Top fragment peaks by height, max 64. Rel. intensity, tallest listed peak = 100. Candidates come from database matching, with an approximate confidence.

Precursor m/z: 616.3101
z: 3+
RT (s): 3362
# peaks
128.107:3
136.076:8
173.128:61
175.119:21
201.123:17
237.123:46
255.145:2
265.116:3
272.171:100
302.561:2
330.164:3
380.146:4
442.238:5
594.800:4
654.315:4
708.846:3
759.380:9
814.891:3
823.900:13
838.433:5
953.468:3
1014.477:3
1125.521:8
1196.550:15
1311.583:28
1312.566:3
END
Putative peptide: TVETLDISRGEINEDR
ID confidence: 90%
Mods: none; Chemical formula: C75H127N23O31; Theoretical neutral mass: 1845.9068 Da; Error: +0.9 ppm; Explained intensity: 35%; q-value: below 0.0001
What each peak is:
175.119: y1+
594.800: y10++
759.380: y13++
823.900: y14++
201.123: b2+
330.164: b3+
814.891: y14-H2O++
173.128: a2+

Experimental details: In terms of species, the sample is from Microbacterium sp. Cleavage enzyme: trypsin. The mass spectrometer used for acquisition was Q Exactive HF.